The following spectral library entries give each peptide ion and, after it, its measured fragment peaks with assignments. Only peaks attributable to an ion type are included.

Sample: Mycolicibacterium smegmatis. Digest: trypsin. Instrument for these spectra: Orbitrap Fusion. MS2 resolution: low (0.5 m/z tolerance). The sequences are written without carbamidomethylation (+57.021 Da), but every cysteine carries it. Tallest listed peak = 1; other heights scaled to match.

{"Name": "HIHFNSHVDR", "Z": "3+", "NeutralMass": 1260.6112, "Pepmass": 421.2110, "mass": [175.11, 223.21, 233.12, 251.16, 370.21, 389.27, 506.16, 526.28, 613.29, 614.22, 727.34, 728.50, 857.41, 874.54, 875.43], "rel": [0.969, 1.000, 0.106, 0.686, 0.760, 0.534, 0.169, 0.287, 0.222, 0.118, 0.424, 0.153, 0.096, 0.451, 0.097], "ion": ["y1", "a2", "b2-H2O", "b2", "b3-H2O", "y3", "y8²⁺", "y4", "y5", "y5 iso1", "y6", "y6 iso1", "y7-NH3", "y7", "y7 iso1"]}
Probability: 0.99